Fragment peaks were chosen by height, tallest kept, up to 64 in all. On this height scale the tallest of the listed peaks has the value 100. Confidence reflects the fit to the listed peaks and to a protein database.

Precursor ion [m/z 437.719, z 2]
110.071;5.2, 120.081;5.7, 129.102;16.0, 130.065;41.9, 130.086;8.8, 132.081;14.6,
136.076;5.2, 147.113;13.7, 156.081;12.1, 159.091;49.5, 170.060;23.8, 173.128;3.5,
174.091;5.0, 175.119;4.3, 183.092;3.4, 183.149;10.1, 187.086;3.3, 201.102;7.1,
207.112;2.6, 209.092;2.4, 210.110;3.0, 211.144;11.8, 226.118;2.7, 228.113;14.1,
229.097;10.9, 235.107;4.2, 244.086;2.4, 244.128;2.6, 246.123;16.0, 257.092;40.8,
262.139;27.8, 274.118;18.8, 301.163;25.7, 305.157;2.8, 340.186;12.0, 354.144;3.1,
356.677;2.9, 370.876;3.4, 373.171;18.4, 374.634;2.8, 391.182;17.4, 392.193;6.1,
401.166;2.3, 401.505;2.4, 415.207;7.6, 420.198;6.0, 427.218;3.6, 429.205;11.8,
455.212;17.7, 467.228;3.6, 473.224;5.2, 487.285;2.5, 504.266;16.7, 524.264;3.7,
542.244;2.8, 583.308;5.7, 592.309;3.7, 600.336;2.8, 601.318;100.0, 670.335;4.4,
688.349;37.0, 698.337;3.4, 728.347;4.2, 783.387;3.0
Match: WSPLEN[Deamidated]K - 0.99
Elemental formula: C40H59N9O13; Monoisotopic mass: 873.4232 Da; Protein's organism: Homo sapiens; Neutral mass: 873.423 Da; Order taken from the database: none
Fragment annotation:
147.11  y1
262.14  y2
391.18  y3
504.27  y4
601.32  y5
301.16  y5(2+)
688.35  y6
274.12  b2
129.10  y1-18
130.09  y1-17
244.13  y2-18
373.17  y3-18
583.31  y5-18
670.34  y6-18
246.12  a2
429.21  parent-17(2+)
183.15  int PL-28
211.14  int PL
340.19  int PLE
427.22  int SPLE
455.21  int PLEN[Deamidated]
159.09  immonium W

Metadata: The specimen is from Homo sapiens. Cleavage enzyme: trypsin. The spectra were recorded with HCD fragmentation.